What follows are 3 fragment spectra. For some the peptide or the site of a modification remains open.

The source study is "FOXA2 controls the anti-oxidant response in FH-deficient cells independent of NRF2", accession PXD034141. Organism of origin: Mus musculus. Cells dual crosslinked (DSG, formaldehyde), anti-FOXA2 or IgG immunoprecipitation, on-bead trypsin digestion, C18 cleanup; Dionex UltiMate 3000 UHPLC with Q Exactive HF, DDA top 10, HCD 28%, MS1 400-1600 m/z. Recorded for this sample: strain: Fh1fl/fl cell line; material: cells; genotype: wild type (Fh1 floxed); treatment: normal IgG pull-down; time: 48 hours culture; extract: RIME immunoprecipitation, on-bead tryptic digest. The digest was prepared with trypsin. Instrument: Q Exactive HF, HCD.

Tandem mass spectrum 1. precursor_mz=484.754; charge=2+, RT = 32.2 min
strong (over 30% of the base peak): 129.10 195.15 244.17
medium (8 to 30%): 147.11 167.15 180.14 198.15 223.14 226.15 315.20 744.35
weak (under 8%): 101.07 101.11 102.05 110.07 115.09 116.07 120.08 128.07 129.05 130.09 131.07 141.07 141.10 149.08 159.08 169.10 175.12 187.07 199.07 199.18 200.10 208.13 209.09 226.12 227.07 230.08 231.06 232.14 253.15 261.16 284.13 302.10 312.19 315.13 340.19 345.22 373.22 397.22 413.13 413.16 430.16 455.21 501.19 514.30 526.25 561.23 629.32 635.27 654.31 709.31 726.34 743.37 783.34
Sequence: Q(deam)PEVQAAPK
ID confidence: moderate, 80%
Lower-ranked matches: something unlisted (very weak, 20%)
Annotated peaks:
101.07 immonium Q
101.11 immonium K
102.05 a1
129.10 y1-18
130.09 y1-17
147.11 y1
209.09 b2-18
226.15 y2-18
244.17 y2
315.20 y3
455.21 b4
514.30 y5
654.31 b6

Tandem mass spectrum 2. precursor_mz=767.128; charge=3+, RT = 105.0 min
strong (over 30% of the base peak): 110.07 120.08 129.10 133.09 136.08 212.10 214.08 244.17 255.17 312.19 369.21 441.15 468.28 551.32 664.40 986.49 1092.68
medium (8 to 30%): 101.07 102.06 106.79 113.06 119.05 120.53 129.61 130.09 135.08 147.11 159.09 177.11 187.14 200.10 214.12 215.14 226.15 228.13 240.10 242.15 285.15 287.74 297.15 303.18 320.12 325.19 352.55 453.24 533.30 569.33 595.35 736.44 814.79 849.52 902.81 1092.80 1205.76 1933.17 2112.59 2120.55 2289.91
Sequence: (fo)-LLGGVTIAQGGVLPNIQAVLLPK
ID confidence: weak, 40%
Lower-ranked matches: something unlisted (weak, 60%)
Annotated peaks:
101.07 immonium Q
129.10 y1-18
130.09 y1-17
147.11 y1
214.12 internal GGV
226.15 y2-18
228.13 internal LGG
244.17 y2
255.17 b2
312.19 b3
325.19 internal LPN
369.21 b4
453.24 internal PNIQ
468.28 b5
551.32 b6-18
569.33 b6
664.40 b7-18
1092.68 y10
1205.76 y11

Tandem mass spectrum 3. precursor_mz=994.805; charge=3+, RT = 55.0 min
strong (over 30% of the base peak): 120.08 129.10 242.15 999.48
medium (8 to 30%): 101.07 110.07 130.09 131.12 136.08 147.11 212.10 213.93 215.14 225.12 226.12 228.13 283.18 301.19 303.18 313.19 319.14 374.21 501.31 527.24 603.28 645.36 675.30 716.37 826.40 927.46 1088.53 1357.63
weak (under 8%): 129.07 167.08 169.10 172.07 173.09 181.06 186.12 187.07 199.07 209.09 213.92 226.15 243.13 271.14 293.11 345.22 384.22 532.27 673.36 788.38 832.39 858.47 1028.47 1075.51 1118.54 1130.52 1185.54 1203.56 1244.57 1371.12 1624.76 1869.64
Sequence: LQAALDNEAGGRPAMEPGN(deam)GSLDLGGDAAGR as its M+1 isotope
ID confidence: strong, 85%
Lower-ranked matches: something unlisted (very weak, 15%)
Intensity explained: 30%; Species: Mus musculus
Annotated peaks:
101.07 immonium Q
225.12 b2-17
228.13 internal LGG
242.15 b2
271.14 internal QAA
303.18 y3
313.19 b3
374.21 y4
384.22 b4
527.24 internal PGN(deam)GSL
603.28 y7
716.37 y8
1028.47 y22(2+)
1088.53 y12
1185.54 y25(2+)
1203.56 y13
1357.63 y15
1624.76 b16